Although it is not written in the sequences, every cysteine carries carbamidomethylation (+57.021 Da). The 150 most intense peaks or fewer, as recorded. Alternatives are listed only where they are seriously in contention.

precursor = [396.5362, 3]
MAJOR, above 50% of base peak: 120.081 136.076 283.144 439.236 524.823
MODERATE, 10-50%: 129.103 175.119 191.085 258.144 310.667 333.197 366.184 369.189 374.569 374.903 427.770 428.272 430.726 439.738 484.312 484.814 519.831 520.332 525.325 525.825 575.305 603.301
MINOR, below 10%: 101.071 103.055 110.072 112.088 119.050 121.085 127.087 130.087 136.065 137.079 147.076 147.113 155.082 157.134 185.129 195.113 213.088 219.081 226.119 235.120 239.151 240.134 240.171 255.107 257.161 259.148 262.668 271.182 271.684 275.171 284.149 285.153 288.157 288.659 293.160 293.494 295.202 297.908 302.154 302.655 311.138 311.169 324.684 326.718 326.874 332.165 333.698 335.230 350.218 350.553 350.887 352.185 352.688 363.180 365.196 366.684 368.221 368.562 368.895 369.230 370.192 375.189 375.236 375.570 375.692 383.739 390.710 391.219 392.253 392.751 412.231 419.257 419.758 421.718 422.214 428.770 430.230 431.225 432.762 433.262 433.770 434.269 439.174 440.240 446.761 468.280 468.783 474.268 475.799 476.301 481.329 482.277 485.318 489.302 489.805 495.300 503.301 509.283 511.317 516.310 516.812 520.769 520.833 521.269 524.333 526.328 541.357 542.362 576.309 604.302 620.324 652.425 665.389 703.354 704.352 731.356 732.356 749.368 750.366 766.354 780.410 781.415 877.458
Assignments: 147.113 (y1), 275.171 (y2), 412.231 (y3), 509.283 (y4), 665.389 (y5), 333.197 (y5++), 780.410 (y6), 390.710 (y6++), 877.458 (y7), 439.236 (y7++), 293.160 (y7+++), 520.769 (y8++), 311.138 (b2), 129.103 (y1-H2O), 130.087 (y1-NH3), 257.161 (y2-H2O), 258.144 (y2-NH3), 324.684 (y5-NH3++), 430.230 (y7-H2O++), 430.726 (y7-NH3++), 283.144 (a2), 213.088 (internal PD), 235.120 (internal PH), 363.180 (internal PHQ), 369.189 (internal PDR), 391.219 (internal RPH), 603.301 (internal PDRPH), 731.356 (internal PDRPHQ), 101.071 (imm Q), 110.072 (imm H), 112.088 (imm R-NH3), 120.081 (imm F), 136.076 (imm Y), 121.085 (imm F 13C), 137.079 (imm Y 13C), 259.148 (y2-NH3 13C), 284.149 (a2 13C), 285.153 (a2 13C2), 293.494 (y7+++ 13C), 333.698 (y5++ 13C), 370.192 (internal PDR 13C), 431.225 (y7-NH3++ 13C), 439.738 (y7++ 13C), 440.240 (y7++ 13C2), 521.269 (y8++ 13C), 604.302 (internal PDRPH 13C), 732.356 (internal PDRPHQ 13C), 781.415 (y6 13C)
Suggested sequence: FYPDRPHQK, firm
Calculated monoisotopic mass: 1186.5883 Da
Mass error: -1.3 ppm
Backbone bonds with an ion: 8 of 8
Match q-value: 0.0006
Protein: Ubiquitin carboxyl-terminal hydrolase 7 (USP7, Q93009)
Taxon: Homo sapiens
Neutral mass: 1186.587 Da
Order not fixed by the main ion series: none

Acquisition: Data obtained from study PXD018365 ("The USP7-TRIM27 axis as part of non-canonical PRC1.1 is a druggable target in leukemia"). The origin of the sample is Homo sapiens. Conditions of this sample: strain: K562; genotype: expressing GFP-RING1B; treatment: vehicle (DMSO); extract: GFP-Trap pull-down. The sample was digested using trypsin. MS instrument: Q Exactive | fragmentation: HCD.